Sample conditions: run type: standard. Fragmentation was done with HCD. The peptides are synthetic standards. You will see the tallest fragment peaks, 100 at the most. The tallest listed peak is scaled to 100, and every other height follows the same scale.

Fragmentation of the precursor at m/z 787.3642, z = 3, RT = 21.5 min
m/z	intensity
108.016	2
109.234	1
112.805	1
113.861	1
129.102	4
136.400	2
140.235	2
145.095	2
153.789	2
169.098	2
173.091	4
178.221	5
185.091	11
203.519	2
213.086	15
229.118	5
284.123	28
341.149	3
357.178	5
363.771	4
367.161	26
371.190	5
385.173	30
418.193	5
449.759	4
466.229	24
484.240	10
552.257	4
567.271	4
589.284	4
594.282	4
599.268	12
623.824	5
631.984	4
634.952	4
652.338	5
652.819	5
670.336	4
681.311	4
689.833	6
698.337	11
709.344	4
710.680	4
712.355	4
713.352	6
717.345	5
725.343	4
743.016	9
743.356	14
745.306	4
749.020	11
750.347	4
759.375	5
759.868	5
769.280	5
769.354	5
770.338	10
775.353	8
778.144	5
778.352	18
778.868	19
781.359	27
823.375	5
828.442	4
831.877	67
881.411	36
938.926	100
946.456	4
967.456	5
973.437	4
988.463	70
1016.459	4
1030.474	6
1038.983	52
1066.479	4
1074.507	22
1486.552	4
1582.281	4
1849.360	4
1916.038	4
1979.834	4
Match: DPATVDVSGTGRPSPQNEGC(cam)TSK (90%)
Elemental formula: C94H154N30O39S | Calculated mass: 2359.0710 Da | Error: -0.1 ppm | Intensity explained: 68% | Cleavages seen: 8 of 22 | Neutral mass: 2359.071 Da
Peaks accounted for: [(938.926, "y18++"), (988.463, "y19++"), (831.877, "y16++"), (1038.983, "y20++"), (881.411, "y17++"), (385.173, "b4+"), (284.123, "b3+"), (781.359, "precursor-H2O+++"), (367.161, "b4-H2O+"), (466.229, "b5-H2O+"), (1074.507, "y21++"), (213.086, "b2+"), (599.268, "b6+"), (698.337, "b7+"), (749.020, "y22+++"), (185.091, "a2+"), (484.240, "b5+"), (1030.474, "y20-NH3++"), (823.375, "y16-NH3++"), (357.178, "a4+"), (670.336, "a7+"), (129.102, "y1-H2O+"), (173.091, "internal-AT"), (341.149, "y6++"), (169.098, "internal-PA")]